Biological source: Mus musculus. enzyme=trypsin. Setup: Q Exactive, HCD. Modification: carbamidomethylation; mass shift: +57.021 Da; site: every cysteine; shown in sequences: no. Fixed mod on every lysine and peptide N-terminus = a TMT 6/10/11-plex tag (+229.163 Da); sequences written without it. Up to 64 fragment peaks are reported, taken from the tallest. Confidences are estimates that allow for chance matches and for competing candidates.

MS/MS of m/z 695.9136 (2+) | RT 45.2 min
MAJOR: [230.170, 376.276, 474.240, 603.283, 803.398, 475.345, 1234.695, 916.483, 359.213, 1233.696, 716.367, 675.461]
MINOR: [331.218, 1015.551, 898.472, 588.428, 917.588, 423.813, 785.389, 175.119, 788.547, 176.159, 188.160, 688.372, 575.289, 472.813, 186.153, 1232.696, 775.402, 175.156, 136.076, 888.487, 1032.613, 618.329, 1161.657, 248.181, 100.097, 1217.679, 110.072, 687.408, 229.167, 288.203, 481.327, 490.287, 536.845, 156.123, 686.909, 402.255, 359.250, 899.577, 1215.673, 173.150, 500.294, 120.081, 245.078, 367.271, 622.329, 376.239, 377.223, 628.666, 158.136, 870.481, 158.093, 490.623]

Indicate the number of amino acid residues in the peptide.
Length: 8 residues.

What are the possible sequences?
EDELSLVK (0.99)

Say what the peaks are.
intact tag	230.170
int DE	245.078
a1	331.218
b1	359.213
y1-NH3	359.250
y1	376.276
b2	474.240
y2	475.345
a3	575.289
y3	588.428
b3	603.283
y4	675.461
precursor-H2O++	686.909
precursor-H2O++ M+1	687.408
a4	688.372
b4	716.367
a5	775.402
b5-H2O	785.389
y5	788.547
b5	803.398
a6	888.487
b6-H2O	898.472
y6-H2O	899.577
b6	916.483
y6	917.588
b7	1015.551
y7	1032.613

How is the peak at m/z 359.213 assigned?
m/z 359.213, ion b1, the first residue (E), charge 1+.

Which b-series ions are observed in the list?
b1, b2, b3, b4, b5, b6 and b7.

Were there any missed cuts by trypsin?
No site was missed.